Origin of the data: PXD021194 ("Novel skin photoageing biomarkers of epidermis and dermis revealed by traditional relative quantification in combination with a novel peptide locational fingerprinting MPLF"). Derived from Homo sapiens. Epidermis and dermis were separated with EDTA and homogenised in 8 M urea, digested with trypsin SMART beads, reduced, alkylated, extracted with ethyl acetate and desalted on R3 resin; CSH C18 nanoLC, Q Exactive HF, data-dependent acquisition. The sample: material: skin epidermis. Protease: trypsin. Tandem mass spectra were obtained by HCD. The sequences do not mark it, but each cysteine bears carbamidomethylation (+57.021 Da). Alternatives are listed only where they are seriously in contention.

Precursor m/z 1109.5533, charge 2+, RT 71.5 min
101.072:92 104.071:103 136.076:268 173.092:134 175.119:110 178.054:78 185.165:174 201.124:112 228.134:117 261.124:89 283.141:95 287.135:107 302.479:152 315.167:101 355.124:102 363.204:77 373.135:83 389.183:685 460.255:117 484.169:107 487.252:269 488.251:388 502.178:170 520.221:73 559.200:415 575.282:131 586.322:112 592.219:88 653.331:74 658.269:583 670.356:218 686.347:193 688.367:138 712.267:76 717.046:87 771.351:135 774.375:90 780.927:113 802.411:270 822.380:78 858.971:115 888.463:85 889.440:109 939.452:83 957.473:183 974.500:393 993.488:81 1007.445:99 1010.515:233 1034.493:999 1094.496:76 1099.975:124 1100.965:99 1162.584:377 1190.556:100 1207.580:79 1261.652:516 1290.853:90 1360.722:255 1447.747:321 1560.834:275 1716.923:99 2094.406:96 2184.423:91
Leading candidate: (fo)-ETNEGVLSVVKPLNYEENR (probable)
Mods: formylation on the N-terminus; Formula: C95H152N26O35; Calculated monoisotopic mass: 2217.0913 Da; Mass error: +0.3 ppm; Matched intensity: 50%; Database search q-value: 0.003
Assignments:
101.072 92 unassigned
104.071 103 unassigned
136.076 268 imm(Y)
173.092 134 unassigned
175.119 110 y1+
178.054 78 unassigned
185.165 174 unassigned
201.124 112 int. LS
228.134 117 int. LN
261.124 89 unassigned
283.141 95 unassigned
287.135 107 unassigned
302.479 152 unassigned
315.167 101 unassigned
355.124 102 b3-H2O+
363.204 77 unassigned
373.135 83 b3+
389.183 685 unassigned
460.255 117 unassigned
484.169 107 b4-H2O+
487.252 269 unassigned
488.251 388 int. PLNY
502.178 170 b4+
520.221 73 unassigned
559.200 415 b5+
575.282 131 unassigned
586.322 112 unassigned
592.219 88 unassigned
653.331 74 unassigned
658.269 583 b6+
670.356 218 unassigned
686.347 193 unassigned
688.367 138 unassigned
712.267 76 unassigned
717.046 87 unassigned
771.351 135 b7+
774.375 90 unassigned
780.927 113 y13++
802.411 270 unassigned
822.380 78 unassigned
858.971 115 y15++
888.463 85 unassigned
889.440 109 unassigned
939.452 83 b9-H2O+
957.473 183 unassigned
974.500 393 unassigned
993.488 81 unassigned
1007.445 99 unassigned
1010.515 233 unassigned
1034.493 999 y8+
1094.496 76 unassigned
1099.975 124 unassigned
1100.965 99 unassigned
1162.584 377 y9+
1190.556 100 unassigned
1207.580 79 unassigned
1261.652 516 y10+
1290.853 90 unassigned
1360.722 255 y11+
1447.747 321 y12+
1560.834 275 y13+
1716.923 99 y15+
2094.406 96 unassigned
2184.423 91 unassigned